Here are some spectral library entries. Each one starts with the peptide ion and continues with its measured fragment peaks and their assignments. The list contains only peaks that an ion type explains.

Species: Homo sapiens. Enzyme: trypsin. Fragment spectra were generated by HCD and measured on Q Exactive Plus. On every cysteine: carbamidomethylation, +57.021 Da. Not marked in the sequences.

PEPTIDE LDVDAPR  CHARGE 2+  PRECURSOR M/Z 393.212
(112.087,41) immonium R-NH3
(157.108,28) y1-H2O
(158.092,74) y1-NH3
(175.119,484) y1
(201.123,1000) a2
(229.117,199) b2
(255.144,52) y2-NH3
(272.171,38) y2
(343.208,157) y3
(458.234,89) y4
(672.328,108) y6
How sure: confident

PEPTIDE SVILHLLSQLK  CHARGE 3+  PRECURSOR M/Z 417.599
(101.071,37) immonium Q
(110.071,301) immonium H
(129.102,111) y1-H2O
(130.086,77) y1-NH3
(147.113,106) y1
(159.113,1000) a2
(185.165,45) VI-CO internal
(187.107,127) b2
(199.180,137) IL-CO internal
(213.159,17) VI internal
(216.097,27) SQ internal
(223.155,102) LH-CO internal
(227.176,56) IL internal
(242.184,16) y2-H2O
(251.150,231) LH internal
(260.196,56) y2
(311.172,24) LSQ-H2O internal
(329.181,22) LSQ internal
(364.234,196) ILH internal
(370.242,18) y3-H2O
(419.760,312) y7^2
(442.266,35) LLSQ internal
(451.267,13) HLLS internal
(475.286,104) y4
(476.300,88) y8^2
(477.314,42) ILHL internal
(532.844,32) y9^2
(588.371,189) y5
(701.454,264) y6
(838.514,126) y7
(951.591,22) y8
How sure: confident

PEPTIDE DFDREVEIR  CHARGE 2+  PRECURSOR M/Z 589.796
(102.055,140) immonium E
(112.087,80) immonium R-NH3
(120.081,247) immonium F
(158.092,128) y1-NH3
(175.119,544) y1
(201.124,132) EV-CO internal
(211.107,50) EV-H2O internal
(229.117,75) EV internal
(235.108,241) a2
(263.102,69) b2
(271.177,87) y2-NH3
(288.203,1000) y2
(401.232,309) y6^2
(417.245,60) y3
(514.262,55) REVE internal
(516.315,72) y4
(532.280,576) y8^2
(534.229,50) b4
(581.280,107) prec-NH3^2
(645.358,104) y5
(663.271,60) b5
(762.341,73) b6
(784.430,56) y6-NH3
(863.386,128) a7
(891.384,533) b7
(899.460,132) y7-NH3
(1004.459,61) b8
How sure: confident

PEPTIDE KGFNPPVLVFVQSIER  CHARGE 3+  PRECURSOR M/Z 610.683
(101.071,73) immonium Q
(102.055,48) immonium E
(120.081,1000) immonium F
(169.134,53) PV-CO internal
(173.129,59) SI-CO internal
(175.119,341) y1
(197.128,55) PV internal
(201.123,74) SI internal
(219.149,205) VF-CO internal
(228.134,52) VQ internal
(247.145,95) VF internal
(272.648,41) b5^2
(294.181,50) PPV internal
(304.161,69) y2
(307.665,54) y5-H2O^2
(407.265,68) PPVL internal
(417.245,83) y3
(430.208,80) b4-NH3
(447.235,55) b4
(504.277,369) y4
(506.333,46) PPVLV internal
(544.288,84) b5
(614.322,81) y5-H2O
(615.310,137) y5-NH3
(632.335,470) y5
(712.418,38) a7
(723.382,44) b7-NH3
(731.404,359) y6
(740.409,336) b7
(853.493,548) b8
(878.472,439) y7
(952.560,271) b9
(977.546,153) y8
How sure: confident